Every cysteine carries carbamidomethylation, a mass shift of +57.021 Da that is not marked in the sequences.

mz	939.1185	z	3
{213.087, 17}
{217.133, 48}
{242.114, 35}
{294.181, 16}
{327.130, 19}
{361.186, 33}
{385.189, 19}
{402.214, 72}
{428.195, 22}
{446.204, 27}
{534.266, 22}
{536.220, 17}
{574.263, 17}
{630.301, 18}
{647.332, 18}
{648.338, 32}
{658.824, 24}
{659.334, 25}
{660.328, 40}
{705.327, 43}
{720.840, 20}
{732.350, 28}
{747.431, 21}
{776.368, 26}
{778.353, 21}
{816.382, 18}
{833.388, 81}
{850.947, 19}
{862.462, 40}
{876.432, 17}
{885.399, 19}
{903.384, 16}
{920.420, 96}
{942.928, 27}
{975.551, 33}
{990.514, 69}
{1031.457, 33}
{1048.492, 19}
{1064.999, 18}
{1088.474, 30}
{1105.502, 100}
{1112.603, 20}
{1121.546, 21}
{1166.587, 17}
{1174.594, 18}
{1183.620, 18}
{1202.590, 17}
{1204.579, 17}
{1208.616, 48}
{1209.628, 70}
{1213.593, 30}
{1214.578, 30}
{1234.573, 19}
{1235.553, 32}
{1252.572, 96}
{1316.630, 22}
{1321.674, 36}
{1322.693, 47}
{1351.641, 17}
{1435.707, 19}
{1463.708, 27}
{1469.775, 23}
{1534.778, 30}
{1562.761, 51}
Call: unknown
Precursor neutral mass: 2814.334 Da

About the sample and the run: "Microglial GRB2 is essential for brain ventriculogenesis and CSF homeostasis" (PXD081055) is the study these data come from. The sample was taken from Mus musculus. Recorded for this sample: material: whole brain; genotype: microglia-specific Grb2 knockout (Cx3cr1-Cre Grb2 fl/fl); health: hydrocephalus. The peptides come from proteins digested with trypsin. The fragmentation method was HCD, and the measurements were made on Q Exactive Plus.